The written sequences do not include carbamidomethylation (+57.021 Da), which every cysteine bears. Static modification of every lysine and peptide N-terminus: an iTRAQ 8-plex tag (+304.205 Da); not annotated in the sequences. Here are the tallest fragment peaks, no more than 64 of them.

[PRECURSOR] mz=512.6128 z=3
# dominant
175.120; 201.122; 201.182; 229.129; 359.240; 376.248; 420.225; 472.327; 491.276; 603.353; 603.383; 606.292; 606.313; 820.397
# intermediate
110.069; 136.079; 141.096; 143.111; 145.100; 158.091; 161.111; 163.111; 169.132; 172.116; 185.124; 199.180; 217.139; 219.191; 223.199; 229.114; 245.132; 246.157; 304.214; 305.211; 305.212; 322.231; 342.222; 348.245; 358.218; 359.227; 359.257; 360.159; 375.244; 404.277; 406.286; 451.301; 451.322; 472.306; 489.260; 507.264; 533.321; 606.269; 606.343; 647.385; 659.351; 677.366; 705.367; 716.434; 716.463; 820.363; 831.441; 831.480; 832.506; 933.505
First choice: ADDVDLMIIAR
ID confidence: 0.99
Precursor error: -10.8 ppm | Explained intensity: 49% | Measured neutral mass: 1534.817 Da | Stretches of unproven order: none
Annotation:
  158.09 y(1)-NH3
  175.12 y(1)
  217.14 LM-CO internal
  229.13 y(2)-NH3
  245.13 LM internal
  246.16 y(2)
  305.21 tag ion
  342.22 y(3)-NH3
  348.25 a(1)
  358.22 LMI internal
  359.24 y(3)
  360.16 DLM internal
  376.25 b(1)
  472.33 y(4)
  491.28 b(2)
  603.35 y(5)
  606.31 b(3)
  705.37 b(4)
  716.46 y(6)
  820.40 b(5)
  831.48 y(7)
  933.51 b(6)

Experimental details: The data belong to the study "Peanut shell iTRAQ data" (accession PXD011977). This one is from Arachis hypogaea. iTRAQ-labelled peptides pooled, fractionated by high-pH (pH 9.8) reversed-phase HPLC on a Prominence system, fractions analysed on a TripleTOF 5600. Recorded for this sample: run type: fraction series; material: shell; extract: high-pH reversed-phase peptide fraction; itraq channels: mixed treatment conditions. Protease: trypsin. MS instrument: TripleTOF 5600.